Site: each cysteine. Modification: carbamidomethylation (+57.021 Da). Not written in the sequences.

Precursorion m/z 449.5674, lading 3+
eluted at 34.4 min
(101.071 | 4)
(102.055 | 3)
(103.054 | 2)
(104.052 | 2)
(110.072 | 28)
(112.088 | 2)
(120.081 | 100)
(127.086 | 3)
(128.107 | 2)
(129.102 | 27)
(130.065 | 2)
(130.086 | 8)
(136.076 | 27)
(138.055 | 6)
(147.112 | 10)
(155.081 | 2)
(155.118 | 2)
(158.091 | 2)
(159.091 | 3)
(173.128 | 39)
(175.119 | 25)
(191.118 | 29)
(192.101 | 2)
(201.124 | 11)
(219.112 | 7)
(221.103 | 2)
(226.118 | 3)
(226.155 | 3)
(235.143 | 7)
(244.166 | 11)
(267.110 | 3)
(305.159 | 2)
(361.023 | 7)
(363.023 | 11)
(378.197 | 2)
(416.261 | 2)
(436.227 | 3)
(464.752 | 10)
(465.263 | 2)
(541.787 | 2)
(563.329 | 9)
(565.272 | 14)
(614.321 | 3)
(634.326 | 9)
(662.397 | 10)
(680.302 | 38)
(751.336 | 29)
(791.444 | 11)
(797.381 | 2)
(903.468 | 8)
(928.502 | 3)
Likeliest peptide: TVAM(+15.99)HEVFLQR
ID confidence: 99%
Formula: C59H95N17O17S | Calculated mass: 1345.6813 Da | Error: -0.7 ppm | Intensity explained: 53% | Bonds covered: 7 of 10 | Taxon: Dreissena polymorpha | Measured neutral mass: 1345.680 Da | Residues whose order the peaks leave open: T1-V2, A3-M4, L9-Q10
Annotated peaks:
101.07	imm. Q
102.06	imm. E
104.05	imm. M
110.07	imm. H
112.09	imm. R-NH3
120.08	imm. F
158.09	y1-NH3
173.13	a2
175.12	y1
201.12	b2
244.17	a3
267.11	internal-HE
416.26	y3
464.75	y7^2
563.33	y4
565.27	y9-NH3^2
614.32	y10-H2O^2
662.40	y5
791.44	y6
928.50	y7

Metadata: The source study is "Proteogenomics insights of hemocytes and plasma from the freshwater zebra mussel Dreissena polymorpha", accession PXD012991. This one is from Dreissena polymorpha. Cleavage enzyme: trypsin. The mass spectrometer was Q Exactive.